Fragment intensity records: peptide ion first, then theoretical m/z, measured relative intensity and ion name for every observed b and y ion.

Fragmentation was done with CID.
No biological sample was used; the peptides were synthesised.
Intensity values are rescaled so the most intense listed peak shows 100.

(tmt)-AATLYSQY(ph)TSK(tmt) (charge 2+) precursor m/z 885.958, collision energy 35
301.207  8 <b(1)>; 372.244  11 <b(2)>; 376.276  8 <y(1)>; 463.308  5 <y(2)>
473.292  17 <b(3)>; 564.355  7 <y(3)>; 586.376  27 <b(4)>; 749.440  33 <b(5)>
807.385  19 <y(4)>; 836.472  100 <b(6)>; 964.530  6 <b(7)>; 1022.476  41 <y(6)>
1185.539  29 <y(7)>; 1207.560  5 <b(8)>; 1298.623  13 <y(8)>; 1308.607  2 <b(9)>
1395.640  3 <b(10)>; 1399.671  9 <y(9)>; 1470.708  8 <y(10)>

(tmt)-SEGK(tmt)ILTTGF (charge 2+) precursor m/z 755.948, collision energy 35
317.202  9 <b(1)>; 324.155  2 <y(3)>; 425.203  2 <y(4)>; 446.245  19 <b(2)>
487.308  52 <b(5)²⁺>; 503.266  3 <b(3)>; 538.287  2 <y(5)>; 543.850  100 <b(6)²⁺>
594.374  95 <b(7)²⁺>; 644.897  64 <b(8)²⁺>; 651.371  11 <y(6)>; 673.408  72 <b(9)²⁺>
860.524  11 <b(4)>; 973.608  12 <b(5)>; 1008.629  2 <y(7)>; 1065.651  31 <y(8)>
1086.692  15 <b(6)>; 1187.740  4 <b(7)>; 1194.693  8 <y(9)>

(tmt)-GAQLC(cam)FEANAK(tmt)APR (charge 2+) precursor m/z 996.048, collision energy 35
287.192  4 <b(1)>; 343.209  8 <y(3)>; 358.229  19 <b(2)>; 486.287  67 <b(3)>
599.371  39 <b(4)>; 616.851  3 <y(9)²⁺>; 696.866  3 <y(10)²⁺>; 700.467  26 <y(4)>
753.408  14 <y(11)²⁺>; 759.402  35 <b(5)>; 771.504  28 <y(5)>; 817.438  11 <y(12)²⁺>
824.948  26 <b(11)²⁺>; 852.956  10 <y(13)²⁺>; 860.466  32 <b(12)²⁺>; 885.547  23 <y(6)>
906.471  24 <b(6)>; 908.993  18 <b(13)²⁺>; 956.584  100 <y(7)>; 1035.513  70 <b(7)>
1085.626  32 <y(8)>; 1106.550  18 <b(8)>; 1220.593  22 <b(9)>; 1232.695  36 <y(9)>
1291.630  17 <b(10)>; 1392.726  67 <y(10)>; 1505.810  39 <y(11)>; 1633.868  18 <y(12)>
1648.888  29 <b(11)>; 1704.905  8 <y(13)>; 1719.925  30 <b(12)>; 1816.978  16 <b(13)>

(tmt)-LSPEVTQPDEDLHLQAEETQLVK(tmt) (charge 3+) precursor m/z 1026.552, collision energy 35
343.254  7 <b(1)>; 376.276  38 <y(1)>; 430.286  16 <b(2)>; 473.792  2 <y(6)²⁺>
475.344  26 <y(2)>; 588.428  20 <y(3)>; 637.861  1 <y(9)²⁺>; 656.382  16 <b(4)>
694.403  2 <y(10)²⁺>; 716.487  18 <y(4)>; 755.450  20 <b(5)>; 762.933  25 <y(11)²⁺>
817.534  34 <y(5)>; 819.475  31 <y(12)²⁺>; 845.928  65 <b(13)²⁺>; 856.498  15 <b(6)>
876.988  6 <y(13)²⁺>; 902.470  39 <b(14)²⁺>; 941.510  26 <y(14)²⁺>; 946.577  35 <y(6)>
966.499  100 <b(15)²⁺>; 984.556  68 <b(7)>; 999.023  7 <y(15)²⁺>; 1002.018  52 <b(16)²⁺>
1047.549  19 <y(16)²⁺>; 1066.539  37 <b(17)²⁺>; 1075.620  45 <y(7)>; 1111.579  1 <y(17)²⁺>
1131.060  25 <b(18)²⁺>; 1146.657  56 <y(8)>; 1162.103  9 <y(18)²⁺>; 1181.584  17 <b(19)²⁺>
1196.636  29 <b(9)>; 1211.637  6 <y(19)²⁺>; 1245.614  34 <b(20)²⁺>; 1274.715  53 <y(9)>
1276.158  9 <y(20)²⁺>; 1302.156  65 <b(21)²⁺>; 1324.684  14 <y(21)²⁺>; 1325.679  35 <b(10)>
1351.690  85 <b(22)²⁺>; 1368.200  25 <y(22)²⁺>; 1387.799  50 <y(10)>; 1440.706  57 <b(11)>
1524.858  10 <y(11)>; 1553.790  47 <b(12)>; 1637.942  2 <y(12)>; 1690.849  3 <b(13)>
1752.969  1 <y(13)>; 1803.933  3 <b(14)>